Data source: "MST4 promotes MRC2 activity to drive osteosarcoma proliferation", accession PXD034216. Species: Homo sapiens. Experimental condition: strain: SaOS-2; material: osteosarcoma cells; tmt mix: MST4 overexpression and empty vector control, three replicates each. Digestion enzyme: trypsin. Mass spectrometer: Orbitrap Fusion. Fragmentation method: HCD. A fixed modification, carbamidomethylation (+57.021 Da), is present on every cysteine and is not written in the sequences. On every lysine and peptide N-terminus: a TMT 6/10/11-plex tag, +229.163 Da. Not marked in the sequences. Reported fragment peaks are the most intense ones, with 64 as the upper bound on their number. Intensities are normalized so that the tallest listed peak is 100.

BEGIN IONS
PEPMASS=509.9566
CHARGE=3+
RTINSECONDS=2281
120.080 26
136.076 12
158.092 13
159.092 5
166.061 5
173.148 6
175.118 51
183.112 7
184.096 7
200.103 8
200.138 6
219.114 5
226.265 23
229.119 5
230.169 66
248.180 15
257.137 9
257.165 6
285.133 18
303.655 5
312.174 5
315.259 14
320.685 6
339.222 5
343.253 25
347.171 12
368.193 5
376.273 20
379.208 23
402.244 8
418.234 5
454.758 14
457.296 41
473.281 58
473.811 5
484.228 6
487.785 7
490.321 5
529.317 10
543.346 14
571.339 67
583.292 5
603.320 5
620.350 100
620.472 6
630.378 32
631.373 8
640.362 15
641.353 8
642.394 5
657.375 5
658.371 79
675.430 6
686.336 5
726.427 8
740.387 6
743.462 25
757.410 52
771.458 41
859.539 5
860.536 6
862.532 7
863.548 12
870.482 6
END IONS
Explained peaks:
y1+: 175.12
y3+: 402.24
y4+: 473.28
y5+: 620.35
y6+: 757.41
y6++: 379.21
b1+: 343.25
b2+: 457.30
b3+: 571.34
b4+: 658.37
b5+: 771.46
b6++: 454.76
y1-NH3+: 158.09
y5-NH3+: 603.32
y6-NH3+: 740.39
b4-H2O+: 640.36
a1+: 315.26
a3+: 543.35
a4+: 630.38
a5+: 743.46
int(AQ): 200.10
int(FA): 219.11
int(HF-CO): 257.14
int(HF): 285.13
int(FAQ): 347.17
int(HFAQ): 484.23
imm(F): 120.08
tag ion: 230.17
Proposed peptides:
#1 LNNSLHFAQVR	almost certain
Chemical formula: C65[13C]4H111N20[15N]O18 | Monoisotopic mass: 1526.8520 Da | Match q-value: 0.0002 | Taxon: Homo sapiens | Observed mass: 1526.848 Da | Order taken from the database: Q9-V10